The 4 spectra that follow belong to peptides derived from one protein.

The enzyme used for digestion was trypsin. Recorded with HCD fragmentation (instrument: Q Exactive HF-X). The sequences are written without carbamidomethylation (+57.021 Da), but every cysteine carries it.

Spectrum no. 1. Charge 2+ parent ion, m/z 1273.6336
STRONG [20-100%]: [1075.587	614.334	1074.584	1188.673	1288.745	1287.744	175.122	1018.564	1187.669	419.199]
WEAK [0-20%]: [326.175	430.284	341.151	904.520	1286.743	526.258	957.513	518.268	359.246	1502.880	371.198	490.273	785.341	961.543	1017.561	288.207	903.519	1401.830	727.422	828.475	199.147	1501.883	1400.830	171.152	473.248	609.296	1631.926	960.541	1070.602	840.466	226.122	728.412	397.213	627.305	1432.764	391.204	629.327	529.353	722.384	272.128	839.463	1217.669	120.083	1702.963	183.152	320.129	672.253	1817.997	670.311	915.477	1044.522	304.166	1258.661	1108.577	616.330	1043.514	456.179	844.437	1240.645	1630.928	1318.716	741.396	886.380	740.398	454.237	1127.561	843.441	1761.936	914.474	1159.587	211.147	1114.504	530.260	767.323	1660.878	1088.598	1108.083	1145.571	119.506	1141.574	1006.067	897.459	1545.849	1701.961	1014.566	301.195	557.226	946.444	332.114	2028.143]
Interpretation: TDDPQDLTDLNTFIETLPNVER
Confidence in the match: confident
Annotated peaks:
m/z 120.083: Imm-F
m/z 175.122: y1+
m/z 304.166: y2+
m/z 332.114: b3+
m/z 557.226: b5+
m/z 614.334: y5+
m/z 672.253: b6+
m/z 727.422: y6+
m/z 767.323: b7-H2O+
m/z 785.341: b7+
m/z 828.475: y7+
m/z 957.513: y8+
m/z 1070.602: y9+
m/z 1108.083: y19++
m/z 1108.577: y19++ M+1
m/z 1114.504: b10+
m/z 1217.669: y10+
m/z 1318.716: y11+
m/z 1432.764: y12+
m/z 1545.849: y13+
m/z 1660.878: y14+
m/z 1761.936: y15+

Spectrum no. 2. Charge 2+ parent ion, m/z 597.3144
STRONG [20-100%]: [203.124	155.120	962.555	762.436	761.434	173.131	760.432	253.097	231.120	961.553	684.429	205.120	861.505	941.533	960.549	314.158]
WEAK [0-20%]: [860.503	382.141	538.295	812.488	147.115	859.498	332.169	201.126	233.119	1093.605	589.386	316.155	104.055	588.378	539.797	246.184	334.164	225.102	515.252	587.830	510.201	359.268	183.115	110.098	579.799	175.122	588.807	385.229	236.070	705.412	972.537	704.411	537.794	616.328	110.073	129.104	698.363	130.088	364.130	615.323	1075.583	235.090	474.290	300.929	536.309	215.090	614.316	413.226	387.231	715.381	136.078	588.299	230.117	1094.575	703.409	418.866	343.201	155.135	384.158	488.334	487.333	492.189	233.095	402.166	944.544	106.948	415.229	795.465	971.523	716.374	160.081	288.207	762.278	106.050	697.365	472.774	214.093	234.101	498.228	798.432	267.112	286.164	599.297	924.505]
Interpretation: DHEQPIWIR
Confidence in the match: confident
Annotated peaks:
m/z 110.073: Imm-H
m/z 175.122: y1+
m/z 225.102: a2+
m/z 253.097: b2+
m/z 288.207: y2+
m/z 364.130: b3-H2O+
m/z 382.141: b3+
m/z 474.290: y3+
m/z 492.189: b4-H2O+
m/z 510.201: b4+
m/z 539.797: y8++
m/z 588.807: precursor-NH3++
m/z 684.429: y5+
m/z 795.465: y6-NH3+
m/z 812.488: y6+
m/z 924.505: y7-NH3+
m/z 941.533: y7+
Probable co-eluting peptide: VMTVGDTQLVK/2 at m/z 595.84, with y1+ 147.115, b2+ 231.120, y2+ 246.184, b3+ 332.169, y3+ 359.268, y4+ 487.333, y5+ 588.378, y6+ 703.409, y7+ 760.432, y8+ 859.498, y9+ 960.549

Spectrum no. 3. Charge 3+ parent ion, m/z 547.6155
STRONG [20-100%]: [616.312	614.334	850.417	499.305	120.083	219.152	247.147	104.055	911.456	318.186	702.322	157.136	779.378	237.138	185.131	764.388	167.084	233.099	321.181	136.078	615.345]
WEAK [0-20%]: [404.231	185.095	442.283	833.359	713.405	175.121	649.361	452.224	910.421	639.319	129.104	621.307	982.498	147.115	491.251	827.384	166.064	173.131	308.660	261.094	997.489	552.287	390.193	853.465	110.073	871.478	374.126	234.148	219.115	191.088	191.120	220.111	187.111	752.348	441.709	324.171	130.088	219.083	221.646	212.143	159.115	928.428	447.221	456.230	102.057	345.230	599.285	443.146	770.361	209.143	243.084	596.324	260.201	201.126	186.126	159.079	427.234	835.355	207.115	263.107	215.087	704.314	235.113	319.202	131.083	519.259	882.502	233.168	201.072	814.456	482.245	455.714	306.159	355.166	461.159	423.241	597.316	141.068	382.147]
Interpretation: VHSVESMGTVDGPGIR
Confidence in the match: confident
Annotated peaks:
m/z 102.057: Imm-E
m/z 104.055: Imm-M
m/z 110.073: Imm-H
m/z 175.121: y1+
m/z 209.143: a2+
m/z 221.646: y4++
m/z 237.138: b2+
m/z 306.159: b3-H2O+
m/z 324.171: b3+
m/z 345.230: y3+
m/z 423.241: b4+
m/z 427.234: y9-H2O++
m/z 442.283: y4+
m/z 455.714: b9-H2O++
m/z 499.305: y5+
m/z 552.287: b5+
m/z 596.324: y6-H2O+
m/z 614.334: y6+
m/z 621.307: b6-H2O+
m/z 639.319: b6+
m/z 713.405: y7+
m/z 752.348: b7-H2O+
m/z 770.361: b7+
m/z 814.456: y8+
m/z 827.384: b8+
m/z 853.465: y9-H2O+
m/z 871.478: y9+
m/z 910.421: b9-H2O+
m/z 928.428: b9+

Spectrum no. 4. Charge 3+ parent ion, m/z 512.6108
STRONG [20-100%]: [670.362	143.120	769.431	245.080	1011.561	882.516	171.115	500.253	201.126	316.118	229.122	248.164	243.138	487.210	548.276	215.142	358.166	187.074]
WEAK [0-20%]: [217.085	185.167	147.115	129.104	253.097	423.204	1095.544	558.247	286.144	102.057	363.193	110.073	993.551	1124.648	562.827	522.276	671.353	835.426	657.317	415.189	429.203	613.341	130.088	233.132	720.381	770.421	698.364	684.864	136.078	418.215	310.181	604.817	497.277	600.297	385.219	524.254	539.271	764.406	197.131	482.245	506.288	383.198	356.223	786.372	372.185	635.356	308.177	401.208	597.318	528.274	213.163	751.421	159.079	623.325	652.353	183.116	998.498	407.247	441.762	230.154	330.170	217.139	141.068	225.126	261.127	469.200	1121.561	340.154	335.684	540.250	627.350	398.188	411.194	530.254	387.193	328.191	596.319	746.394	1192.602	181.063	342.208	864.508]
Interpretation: VEVLPYHTMGVYK
Confidence in the match: confident
Annotated peaks:
m/z 102.057: Imm-E
m/z 110.073: Imm-H
m/z 129.104: y1-H2O+
m/z 130.088: y1-NH3+
m/z 136.078: Imm-Y
m/z 147.115: y1+
m/z 201.126: a2+
m/z 225.126: y4-NH3++
m/z 229.122: b2+
m/z 310.181: y2+
m/z 328.191: b3+
m/z 418.215: y7++
m/z 539.271: y9-H2O++
m/z 548.276: y9++
m/z 597.318: y5+
m/z 604.817: y10++
m/z 698.364: y6+
m/z 835.426: y7+
m/z 998.498: y8+
m/z 1095.544: y9+

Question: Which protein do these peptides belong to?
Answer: Pyruvate formate-lyase-activating enzyme (pflA, A0A1D2L398, Brochothrix thermosphacta).

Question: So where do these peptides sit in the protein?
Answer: VHSVESMGTVDGPGIR (9-24), DHEQPIWIR (165-173), TDDPQDLTDLNTFIETLPNVER (181-202), VEVLPYHTMGVYK (203-215).

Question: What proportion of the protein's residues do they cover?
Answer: That is 60 of 249 residues, so 24%.